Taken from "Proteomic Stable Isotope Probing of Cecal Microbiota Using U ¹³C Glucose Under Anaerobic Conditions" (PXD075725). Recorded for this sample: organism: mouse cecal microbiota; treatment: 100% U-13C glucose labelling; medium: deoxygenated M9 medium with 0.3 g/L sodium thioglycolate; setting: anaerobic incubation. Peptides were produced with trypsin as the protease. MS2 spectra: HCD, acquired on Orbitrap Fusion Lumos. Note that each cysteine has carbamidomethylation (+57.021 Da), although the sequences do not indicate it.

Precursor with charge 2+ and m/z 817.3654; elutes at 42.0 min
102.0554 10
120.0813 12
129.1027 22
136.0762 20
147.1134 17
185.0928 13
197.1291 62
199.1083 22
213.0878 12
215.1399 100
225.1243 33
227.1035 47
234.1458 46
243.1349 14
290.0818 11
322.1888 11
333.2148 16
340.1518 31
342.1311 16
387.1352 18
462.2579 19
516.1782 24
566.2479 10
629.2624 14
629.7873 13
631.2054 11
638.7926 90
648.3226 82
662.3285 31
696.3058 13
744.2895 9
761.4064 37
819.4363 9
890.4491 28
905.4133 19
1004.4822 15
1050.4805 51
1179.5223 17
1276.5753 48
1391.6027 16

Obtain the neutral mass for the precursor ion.
1632.716 Da, i.e. (m/z − 1.00728) × 2.

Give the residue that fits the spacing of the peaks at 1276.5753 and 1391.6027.
The step is 115.0274; aspartate (D) has residue mass 115.0269 and matches it.

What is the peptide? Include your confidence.
EIDPECEIGEEVSK
Assignment confidence: 99%
Other candidates: none

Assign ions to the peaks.
- 215.1399: a_2
- 638.7926: y_11^2
- 648.3226: y_6
- 1050.4805: y_9
- 1276.5753: y_11
- 227.1035: internal-PE
- 234.1458: y_2
- 761.4064: y_7
- 225.1243: b_2-18
- 340.1518: b_3-18
- 890.4491: y_8
- 516.1782: internal-PECE
- 199.1083: internal-PE-28
- 129.1027: y_1-18
- 462.2579: y_4
- 387.1352: internal-PEC
- 1179.5223: y_10
- 147.1134: y_1
- 333.2148: y_3
- 342.1311: internal-DPE
- 1391.6027: y_12
- 243.1349: b_2
- 629.2624: internal-PECEI
- 696.3058: y_12^2
- 185.0928: internal-DP-28
- 629.7873: y_11-18^2
- 213.0878: internal-DP
- 290.0818: internal-EC
- 102.0554: a_1
- 566.2479: b_5-18
- 744.2895: b_6

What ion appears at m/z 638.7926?
The m/z 638.7926 peak is y_11^2, meaning the last 11 residues (PECEIGEEVSK), charge 2+.

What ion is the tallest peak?
Assignment for m/z 215.1399: a_2, i.e. the first 2 residues (EI), charge 1+, minus CO.

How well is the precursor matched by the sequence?
The expected m/z is 817.3667, making the error -1.6 ppm.